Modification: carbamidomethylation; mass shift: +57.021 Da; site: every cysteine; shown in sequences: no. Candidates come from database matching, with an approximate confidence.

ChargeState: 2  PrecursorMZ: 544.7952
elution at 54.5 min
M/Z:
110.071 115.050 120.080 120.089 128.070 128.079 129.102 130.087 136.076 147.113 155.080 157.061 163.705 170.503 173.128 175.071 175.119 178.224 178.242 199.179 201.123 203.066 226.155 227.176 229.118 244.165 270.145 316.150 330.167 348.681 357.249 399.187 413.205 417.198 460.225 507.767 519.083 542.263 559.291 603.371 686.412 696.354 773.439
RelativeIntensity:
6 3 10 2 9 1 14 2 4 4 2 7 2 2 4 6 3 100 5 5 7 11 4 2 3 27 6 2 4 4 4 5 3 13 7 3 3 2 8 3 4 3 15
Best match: SDISTVEIPK
ID confidence: confident
Close rivals: none found
Modifications: none
Molecular formula: C47H81N11O18
Precursor mass error: -0.2 ppm
Share of listed intensity explained: 33%
Bond coverage: 6 of 9
Source protein: Probable U3 small nucleolar RNA-associated protein 11 (At3g60360, Q9M223)
Protein positions: 152-161
Protein's organism: Arabidopsis thaliana
Neutral mass: 1087.576 Da
Peak annotations:
129.102: y1-18
130.087: y1-17
147.113: y1
175.071: a2
203.066: b2
226.155: y2-18
244.165: y2
316.150: b3
330.167: TVE internal
357.249: y3
417.198: DIST internal
686.412: y6
773.439: y7

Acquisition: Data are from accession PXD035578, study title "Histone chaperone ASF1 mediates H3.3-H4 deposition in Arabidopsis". The sample is from Arabidopsis thaliana. Experimental condition: strain: Col-0; method: IP-MS, 140 min gradient, Orbitrap. Proteins were proteolysed with trypsin. Fragmentation | HCD.